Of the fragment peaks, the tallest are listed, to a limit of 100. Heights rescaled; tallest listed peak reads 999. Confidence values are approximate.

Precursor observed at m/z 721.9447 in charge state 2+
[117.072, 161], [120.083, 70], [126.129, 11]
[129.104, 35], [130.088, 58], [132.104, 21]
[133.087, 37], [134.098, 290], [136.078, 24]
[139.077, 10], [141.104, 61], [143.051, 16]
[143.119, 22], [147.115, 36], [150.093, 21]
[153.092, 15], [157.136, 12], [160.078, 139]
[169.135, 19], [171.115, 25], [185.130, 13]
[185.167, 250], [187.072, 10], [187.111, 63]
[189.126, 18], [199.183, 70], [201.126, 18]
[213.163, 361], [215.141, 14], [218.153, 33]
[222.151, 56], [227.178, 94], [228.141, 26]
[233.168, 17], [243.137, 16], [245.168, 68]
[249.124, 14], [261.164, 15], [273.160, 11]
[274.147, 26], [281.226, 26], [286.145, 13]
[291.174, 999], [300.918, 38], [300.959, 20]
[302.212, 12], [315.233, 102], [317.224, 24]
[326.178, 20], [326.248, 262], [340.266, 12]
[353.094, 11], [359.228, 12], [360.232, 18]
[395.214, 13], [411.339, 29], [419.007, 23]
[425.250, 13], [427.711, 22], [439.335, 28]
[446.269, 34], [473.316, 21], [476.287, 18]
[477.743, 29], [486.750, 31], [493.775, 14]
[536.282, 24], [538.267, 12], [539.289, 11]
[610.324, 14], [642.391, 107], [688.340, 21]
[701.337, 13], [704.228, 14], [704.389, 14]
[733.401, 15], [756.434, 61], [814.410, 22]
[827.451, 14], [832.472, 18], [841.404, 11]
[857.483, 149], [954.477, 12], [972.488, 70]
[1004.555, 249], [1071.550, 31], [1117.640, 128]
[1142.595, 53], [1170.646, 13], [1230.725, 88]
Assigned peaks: 147.115 -> y1; 218.153 -> y2; 317.224 -> y3; 446.269 -> y4; 642.391 -> y6; 756.434 -> y7; 857.483 -> y8; 1004.555 -> y9; 1117.640 -> y10; 1230.725 -> y11; 213.163 -> b2; 326.248 -> b3; 439.335 -> b4; 129.104 -> y1-H2O; 130.088 -> y1-NH3; 201.126 -> y2-NH3; 493.775 -> y9-H2O++; 185.167 -> a2; 411.339 -> a4; 326.178 -> int(PVE); 340.266 -> int(ILL); 120.083 -> F immonium
ID: VILLFTNPVEVAK, probability 99%
Molecular formula: C69H115N15O18
Calculated monoisotopic mass: 1441.8545 Da
Matched intensity: 39%
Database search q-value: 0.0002
From protein: PTS sugar transporter subunit IIB (RAK27_14610, A0AAW9K9T7)
Protein positions: 81-93
Organism: Carnobacterium maltaromaticum
Neutral mass: 1441.875 Da

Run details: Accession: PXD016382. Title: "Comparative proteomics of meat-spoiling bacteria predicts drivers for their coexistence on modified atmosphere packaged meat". Experimental condition: material: bacterial cells; medium: meat simulation medium; time: exponential growth phase. Protein cleavage by trypsin. MS/MS on Q Exactive HF-X, fragmentation by HCD.